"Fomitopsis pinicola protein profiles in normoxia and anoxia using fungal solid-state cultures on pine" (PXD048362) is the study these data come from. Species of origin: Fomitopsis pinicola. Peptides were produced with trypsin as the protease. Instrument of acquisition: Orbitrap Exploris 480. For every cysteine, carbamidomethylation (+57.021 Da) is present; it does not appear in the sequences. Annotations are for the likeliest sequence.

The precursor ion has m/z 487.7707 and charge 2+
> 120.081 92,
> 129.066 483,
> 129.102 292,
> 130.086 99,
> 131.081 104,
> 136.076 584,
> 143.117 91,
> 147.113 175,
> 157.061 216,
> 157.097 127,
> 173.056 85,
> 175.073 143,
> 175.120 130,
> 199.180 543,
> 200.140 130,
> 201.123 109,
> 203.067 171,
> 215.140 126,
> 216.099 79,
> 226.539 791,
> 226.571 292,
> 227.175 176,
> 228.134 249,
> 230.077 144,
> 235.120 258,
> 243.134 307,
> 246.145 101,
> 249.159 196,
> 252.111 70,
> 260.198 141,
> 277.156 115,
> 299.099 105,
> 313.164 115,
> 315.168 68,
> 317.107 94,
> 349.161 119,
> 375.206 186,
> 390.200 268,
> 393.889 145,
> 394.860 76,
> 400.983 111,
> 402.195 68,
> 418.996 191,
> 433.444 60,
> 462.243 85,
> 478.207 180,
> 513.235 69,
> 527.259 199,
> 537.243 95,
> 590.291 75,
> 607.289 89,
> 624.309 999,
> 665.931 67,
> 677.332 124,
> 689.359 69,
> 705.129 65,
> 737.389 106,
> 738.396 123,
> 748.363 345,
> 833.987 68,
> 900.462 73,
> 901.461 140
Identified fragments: 129.102 is y(1)-H2O, 130.086 is y(1)-NH3, 147.113 is y(1), 199.180 is a(2), 227.175 is b(2), 375.206 is y(3), 462.243 is y(4), 590.291 is y(6), 677.332 is y(7), 748.363 is y(8)
Proposed peptides: {"LLASGASPMK": "99%"}
Modified residues: none; Elemental formula: C42H75N11O13S; Theoretical neutral mass: 973.5267 Da; Share of listed intensity explained: 19%; Backbone bonds with an ion: 6 of 9; Protein: acetylglutamate kinase (FOMPIDRAFT_1025150, S8DVF7); Order not shown by the fragments: G5-A6, P8-M9
Apparently also in the isolation window: GASDGGIYIPHNEK, charge 3, m/z 486.57; its peaks: 129.066 is b(2), 216.099 is b(3), 390.200 is y(3), 527.259 is y(4), 624.309 is y(5), 737.389 is y(6), 900.462 is y(7)